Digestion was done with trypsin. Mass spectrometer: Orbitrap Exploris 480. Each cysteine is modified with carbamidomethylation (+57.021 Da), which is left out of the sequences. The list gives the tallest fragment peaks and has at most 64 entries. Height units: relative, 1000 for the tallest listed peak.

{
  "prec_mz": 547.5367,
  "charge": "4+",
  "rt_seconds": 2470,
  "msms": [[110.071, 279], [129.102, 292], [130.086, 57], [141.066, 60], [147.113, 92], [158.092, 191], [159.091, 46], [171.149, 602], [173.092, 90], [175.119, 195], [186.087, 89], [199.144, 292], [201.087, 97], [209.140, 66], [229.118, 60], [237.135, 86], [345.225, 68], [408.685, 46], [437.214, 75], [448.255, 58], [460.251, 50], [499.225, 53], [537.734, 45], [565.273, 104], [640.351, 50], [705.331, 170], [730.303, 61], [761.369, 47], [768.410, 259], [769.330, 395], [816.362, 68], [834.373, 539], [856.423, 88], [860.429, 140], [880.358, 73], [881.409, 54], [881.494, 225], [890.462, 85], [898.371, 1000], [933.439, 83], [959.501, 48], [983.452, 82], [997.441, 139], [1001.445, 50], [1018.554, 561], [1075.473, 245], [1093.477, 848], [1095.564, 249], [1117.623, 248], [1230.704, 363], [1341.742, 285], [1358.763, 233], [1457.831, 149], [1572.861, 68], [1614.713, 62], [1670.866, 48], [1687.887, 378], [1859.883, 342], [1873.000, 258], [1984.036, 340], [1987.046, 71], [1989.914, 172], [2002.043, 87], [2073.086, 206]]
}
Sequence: NAEGKDDVQLVHIQEAHRK
Assignment confidence: 99%
Other candidates: -
PTMs: none
Calculated monoisotopic mass: 2186.1192 Da
Error: -0.7 ppm
Matched intensity: 40%
Bond coverage: 14 of 18
Observed mass: 2186.118 Da
Order taken from the database: G4-K5, E15-R18
Peak annotations: {"y1": 147.11, "y5": 640.35, "y6": 768.41, "y7": 881.49, "y8": 1018.55, "y9": 1117.62, "y10": 1230.70, "y11": 1358.76, "y12": 1457.83, "y13": 1572.86, "y14": 1687.89, "y16": 1873.00, "y17": 2002.04, "y18": 2073.09, "b2": 186.09, "b7": 730.30, "y1-H2O": 129.10, "y1-NH3": 130.09, "y11-NH3": 1341.74, "y14-NH3": 1670.87, "y17-H2O": 1984.04, "a2": 158.09, "immonium H": 110.07}